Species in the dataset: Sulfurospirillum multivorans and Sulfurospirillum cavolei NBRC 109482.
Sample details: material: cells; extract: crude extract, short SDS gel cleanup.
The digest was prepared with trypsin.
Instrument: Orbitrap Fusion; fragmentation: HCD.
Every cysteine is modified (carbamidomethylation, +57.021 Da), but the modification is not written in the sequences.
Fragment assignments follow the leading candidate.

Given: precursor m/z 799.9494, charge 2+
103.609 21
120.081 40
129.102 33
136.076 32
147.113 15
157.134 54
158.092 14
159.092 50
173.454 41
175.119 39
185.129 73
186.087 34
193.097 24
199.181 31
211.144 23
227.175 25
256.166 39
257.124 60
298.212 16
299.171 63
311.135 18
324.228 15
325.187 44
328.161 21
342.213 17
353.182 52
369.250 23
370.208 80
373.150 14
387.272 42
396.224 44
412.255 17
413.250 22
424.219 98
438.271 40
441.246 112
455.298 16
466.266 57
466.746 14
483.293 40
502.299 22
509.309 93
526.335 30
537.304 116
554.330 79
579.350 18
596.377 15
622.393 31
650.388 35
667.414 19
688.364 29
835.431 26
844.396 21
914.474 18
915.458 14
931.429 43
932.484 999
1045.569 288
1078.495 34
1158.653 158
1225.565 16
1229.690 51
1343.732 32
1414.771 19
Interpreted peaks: 932.48 is y8, 1045.57 is y9, 1158.65 is y10, 537.30 is b6-NH3, 441.25 is b5, 424.22 is b5-NH3, 370.21 is b4, 554.33 is b6, 185.13 is b2, 299.17 is int LAN, 257.12 is int ANA, 157.13 is a2, 353.18 is b4-NH3, 1229.69 is y11, 387.27 is y3, 120.08 is imm F, 175.12 is y1, 256.17 is b3, 650.39 is b7-NH3, 186.09 is int AN, 1343.73 is y12, 199.18 is int LL-CO, 526.34 is a6, 688.36 is y6, 835.43 is y7, 227.18 is int LL, 211.14 is int LP, 413.25 is a5, 502.30 is y4, 1414.77 is y13, 667.41 is b7, 914.47 is y8-H2O, 412.26 is int NALL, 342.21 is a4, 298.21 is int ALL, 324.23 is int LLP, 915.46 is y8-NH3, 466.75 is y8 2+, 158.09 is y1-NH3
Best match: ALANALLPFGEDVLR
Match probability: 0.99
Modified residues: none; Molecular formula: C73H119N19O21; Calculated mass: 1597.8828 Da; Mass error: +0.9 ppm; Intensity explained: 78%; Bonds covered: 11 of 14; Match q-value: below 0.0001; Residues the ladder does not order: A1-L2, G10-E11, V13-L14